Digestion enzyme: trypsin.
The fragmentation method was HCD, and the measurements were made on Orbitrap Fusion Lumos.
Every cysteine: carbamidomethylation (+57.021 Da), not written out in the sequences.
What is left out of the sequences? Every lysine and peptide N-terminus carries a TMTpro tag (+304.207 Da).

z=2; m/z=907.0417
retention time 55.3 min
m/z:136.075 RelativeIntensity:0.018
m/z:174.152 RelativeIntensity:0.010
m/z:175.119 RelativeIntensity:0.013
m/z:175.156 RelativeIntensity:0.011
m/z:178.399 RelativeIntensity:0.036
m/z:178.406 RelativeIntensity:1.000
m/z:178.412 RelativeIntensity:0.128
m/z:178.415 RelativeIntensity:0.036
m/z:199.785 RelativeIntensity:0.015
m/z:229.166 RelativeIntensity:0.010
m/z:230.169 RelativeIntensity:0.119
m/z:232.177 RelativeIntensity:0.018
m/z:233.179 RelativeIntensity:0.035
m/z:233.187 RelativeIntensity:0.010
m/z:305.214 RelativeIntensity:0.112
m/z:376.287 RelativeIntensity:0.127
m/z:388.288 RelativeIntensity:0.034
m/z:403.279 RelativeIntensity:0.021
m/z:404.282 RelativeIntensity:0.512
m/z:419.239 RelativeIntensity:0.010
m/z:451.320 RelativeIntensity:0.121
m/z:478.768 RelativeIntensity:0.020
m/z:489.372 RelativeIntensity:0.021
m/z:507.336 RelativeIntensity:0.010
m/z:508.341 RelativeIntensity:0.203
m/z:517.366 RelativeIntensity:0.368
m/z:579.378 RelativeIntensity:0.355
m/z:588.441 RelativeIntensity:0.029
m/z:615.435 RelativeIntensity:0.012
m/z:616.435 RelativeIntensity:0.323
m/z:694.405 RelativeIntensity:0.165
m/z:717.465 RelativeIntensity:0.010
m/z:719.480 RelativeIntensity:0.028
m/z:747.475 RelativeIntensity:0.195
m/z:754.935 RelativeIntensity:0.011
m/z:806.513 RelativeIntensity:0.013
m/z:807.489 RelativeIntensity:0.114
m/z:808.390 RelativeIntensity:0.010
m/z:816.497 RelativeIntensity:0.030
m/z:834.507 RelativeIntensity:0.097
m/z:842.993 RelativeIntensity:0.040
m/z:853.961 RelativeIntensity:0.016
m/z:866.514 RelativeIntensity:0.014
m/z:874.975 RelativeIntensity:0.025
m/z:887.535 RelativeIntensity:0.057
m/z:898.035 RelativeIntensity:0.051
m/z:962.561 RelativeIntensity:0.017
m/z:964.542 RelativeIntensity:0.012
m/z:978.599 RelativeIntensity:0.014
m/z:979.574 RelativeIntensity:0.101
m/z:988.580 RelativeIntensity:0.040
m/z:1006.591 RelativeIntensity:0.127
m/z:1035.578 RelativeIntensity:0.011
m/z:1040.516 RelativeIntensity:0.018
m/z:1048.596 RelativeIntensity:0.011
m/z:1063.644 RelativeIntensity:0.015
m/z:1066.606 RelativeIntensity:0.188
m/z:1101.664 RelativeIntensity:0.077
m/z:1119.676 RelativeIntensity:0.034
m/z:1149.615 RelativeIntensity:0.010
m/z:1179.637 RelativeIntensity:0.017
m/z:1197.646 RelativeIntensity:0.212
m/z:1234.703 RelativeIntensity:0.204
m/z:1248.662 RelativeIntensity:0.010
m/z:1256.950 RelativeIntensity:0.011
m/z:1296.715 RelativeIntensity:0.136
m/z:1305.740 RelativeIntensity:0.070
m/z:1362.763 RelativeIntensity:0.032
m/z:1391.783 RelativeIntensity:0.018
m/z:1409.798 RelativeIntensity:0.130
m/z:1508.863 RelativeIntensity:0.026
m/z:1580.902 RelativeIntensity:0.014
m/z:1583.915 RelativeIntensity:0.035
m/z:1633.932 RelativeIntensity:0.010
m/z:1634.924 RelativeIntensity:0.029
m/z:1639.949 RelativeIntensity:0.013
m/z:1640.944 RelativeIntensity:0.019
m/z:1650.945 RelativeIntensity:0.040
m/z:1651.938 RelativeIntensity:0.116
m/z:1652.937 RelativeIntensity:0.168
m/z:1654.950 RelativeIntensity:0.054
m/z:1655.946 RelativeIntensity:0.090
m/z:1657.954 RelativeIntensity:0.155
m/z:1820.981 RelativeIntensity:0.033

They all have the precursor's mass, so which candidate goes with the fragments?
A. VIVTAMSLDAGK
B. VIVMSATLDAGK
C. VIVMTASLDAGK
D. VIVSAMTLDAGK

(B)

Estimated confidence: confident
Labelled peaks:
tag ion 305.214
a1 376.287
b1 404.282
y1 451.320
a2 489.372
y2 508.341
b2 517.366
y3 579.378
a3 588.441
b3 616.435
y4 694.405
a4 719.480
b4 747.475
a5 806.513
y5 807.489
b5-H2O 816.497
b5 834.507
b6-H2O 887.535
precursor-H2O++ 898.035
a7 978.599
y7 979.574
b7-H2O 988.580
b7 1006.591
y8-H2O 1048.596
y8 1066.606
b8-H2O 1101.664
b8 1119.676
y9-H2O 1179.637
y9 1197.646
b9 1234.703
y10 1296.715
b10 1305.740
b11 1362.763
y11-H2O 1391.783
y11 1409.798